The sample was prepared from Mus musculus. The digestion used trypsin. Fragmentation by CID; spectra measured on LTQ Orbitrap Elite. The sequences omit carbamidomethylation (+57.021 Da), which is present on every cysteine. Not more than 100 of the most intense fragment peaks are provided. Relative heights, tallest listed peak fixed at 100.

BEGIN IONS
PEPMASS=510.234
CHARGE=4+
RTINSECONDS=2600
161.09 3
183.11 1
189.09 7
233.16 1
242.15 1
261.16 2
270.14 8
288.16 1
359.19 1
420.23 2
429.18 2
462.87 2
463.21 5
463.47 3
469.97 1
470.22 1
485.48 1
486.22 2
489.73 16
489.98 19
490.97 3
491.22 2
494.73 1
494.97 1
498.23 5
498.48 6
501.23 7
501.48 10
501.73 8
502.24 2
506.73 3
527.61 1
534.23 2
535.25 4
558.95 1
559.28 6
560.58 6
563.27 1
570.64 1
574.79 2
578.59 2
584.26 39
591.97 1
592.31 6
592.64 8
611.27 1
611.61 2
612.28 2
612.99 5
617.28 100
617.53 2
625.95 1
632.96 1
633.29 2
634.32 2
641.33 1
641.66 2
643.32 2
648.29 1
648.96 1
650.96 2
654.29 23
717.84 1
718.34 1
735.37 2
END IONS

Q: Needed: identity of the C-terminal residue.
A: Lysine, written K.

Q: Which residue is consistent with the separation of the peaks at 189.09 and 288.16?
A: The interval measures 99.07 and matches valine (V), residue mass 99.07.

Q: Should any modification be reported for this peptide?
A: The answer is yes: oxidation on M7.

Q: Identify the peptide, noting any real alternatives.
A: {"STVASCM(ox)HRQETVDCLK": "99%"}

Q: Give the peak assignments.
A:
420.23 → y3 +CLK
535.25 → y4 +D
634.32 → y5 +V
735.37 → y6 +T
574.79 → y9^2 +RQE
643.32 → y10^2 +H
560.58 → y13^3 +SCM(ox)
584.26 → y14^3 +A
617.28 → y15^3 +V
463.21 → y15^4
650.96 → y16^3 +T
189.09 → b2 +ST
288.16 → b3 +V
359.19 → b4 +A
718.34 → y6-17
270.14 → b3-18
161.09 → a2
463.47 → y15^4 isotope